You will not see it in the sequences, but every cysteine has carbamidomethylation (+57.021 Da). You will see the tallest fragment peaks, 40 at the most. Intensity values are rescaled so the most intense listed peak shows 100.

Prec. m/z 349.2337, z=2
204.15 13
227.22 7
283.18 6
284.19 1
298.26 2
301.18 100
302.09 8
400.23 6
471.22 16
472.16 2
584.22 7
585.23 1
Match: IIAVPGK - 0.99
Modifications: none
Calculated mass: 696.4534 Da
Annotation: 204.15 is y2 | 227.22 is b2 | 283.18 is y3-H2O | 298.26 is b3 | 301.18 is y3 | 400.23 is y4 | 471.22 is y5 | 472.16 is y5 M+1 | 584.22 is y6 | 585.23 is y6 M+1

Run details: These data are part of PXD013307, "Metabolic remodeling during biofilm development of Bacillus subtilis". Sample source (organism): Bacillus subtilis subsp. subtilis NCIB 3610 = ATCC 6051 = DSM 10. Conditions of this sample: strain: NCIB 3610; material: pellicle biofilm cells; time: 32 h. The protein sample was treated with trypsin for digestion. Fragmentation type: HCD. Fragment masses are of low resolution, good to about 0.5 m/z.